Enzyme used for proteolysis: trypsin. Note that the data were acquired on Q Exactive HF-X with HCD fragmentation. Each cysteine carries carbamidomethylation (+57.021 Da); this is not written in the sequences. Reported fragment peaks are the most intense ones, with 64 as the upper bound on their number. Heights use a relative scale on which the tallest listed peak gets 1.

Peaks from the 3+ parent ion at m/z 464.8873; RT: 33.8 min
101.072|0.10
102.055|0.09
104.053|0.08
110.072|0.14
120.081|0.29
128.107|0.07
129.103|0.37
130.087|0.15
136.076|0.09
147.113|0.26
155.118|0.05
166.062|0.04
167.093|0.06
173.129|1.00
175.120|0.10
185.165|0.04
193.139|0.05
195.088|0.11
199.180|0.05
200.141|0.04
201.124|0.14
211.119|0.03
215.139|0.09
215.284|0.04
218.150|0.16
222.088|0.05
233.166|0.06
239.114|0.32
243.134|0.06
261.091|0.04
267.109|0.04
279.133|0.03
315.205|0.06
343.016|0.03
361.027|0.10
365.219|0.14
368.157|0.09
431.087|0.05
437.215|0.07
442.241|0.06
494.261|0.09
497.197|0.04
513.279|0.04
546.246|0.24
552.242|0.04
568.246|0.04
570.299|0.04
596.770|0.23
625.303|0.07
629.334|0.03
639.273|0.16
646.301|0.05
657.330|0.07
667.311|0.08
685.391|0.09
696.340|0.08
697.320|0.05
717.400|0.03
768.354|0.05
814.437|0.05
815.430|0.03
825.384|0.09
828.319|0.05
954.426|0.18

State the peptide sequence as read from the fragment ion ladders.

With a charge of 3+, the precursor at m/z 464.8873 amounts to 1391.640 Da as a neutral molecule.

For the y series, read from the C-terminus and start from water plus a proton (19.018):
y1 147.113: +128.095 = K
y2 218.150: +71.037 = A
y3 365.219: +147.069 = F
y4 494.261: +129.042 = E
y5 625.303: +131.042 = M
y6 696.340: +71.037 = A
y7 825.384: +129.044 = E
y8 954.426: +129.042 = E
Subtract the last y ion from the whole peptide (MH+): 438.22 = a gap, left open

b series read N-terminus first; origin at a proton (1.007):
b2 201.124: +200.117 = possibly L/I + S, or T + V (order not shown)
b(n) 697.320: +496.196 = a gap, left open
b(n) 768.354: +71.034 = A

Across the two ladders, b 201.124 to the complement of y 954.426: 238.10 = possibly H + T (order not shown)

Combined: <200.117><238.10>EEAMEFAK. These steps give only the mass of each gap.

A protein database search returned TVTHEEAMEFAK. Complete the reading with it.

200.117 = TV (calculated 200.116)
238.10 = TH (calculated 238.107)
Whole peptide: calculated 1391.639 Da, measured 1391.640.

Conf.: 0.99
Marked peaks: 147.113 y_1, 218.150 y_2, 365.219 y_3, 494.261 y_4, 625.303 y_5, 696.340 y_6, 825.384 y_7, 954.426 y_8, 546.246 y_9²⁺, 596.770 y_10²⁺, 646.301 y_11²⁺, 201.124 b_2, 697.320 b_6, 768.354 b_7, 129.103 y_1-H2O, 130.087 y_1-NH3, 200.141 y_2-H2O, 173.129 a_2, 211.119 TH-CO internal, 239.114 TH internal, 261.091 ME internal, 267.109 HE internal, 368.157 THE internal, 497.197 THEE internal, 102.055 immonium E, 104.053 immonium M, 110.072 immonium H, 120.081 immonium F
Likely also present: RGEVAGSVSDFDR/3 at m/z 465.56, with 175.120 y_1, 437.215 y_3, 442.241 b_4, 513.279 b_5, 552.242 y_4, 570.299 b_6, 639.273 y_5, 657.330 b_7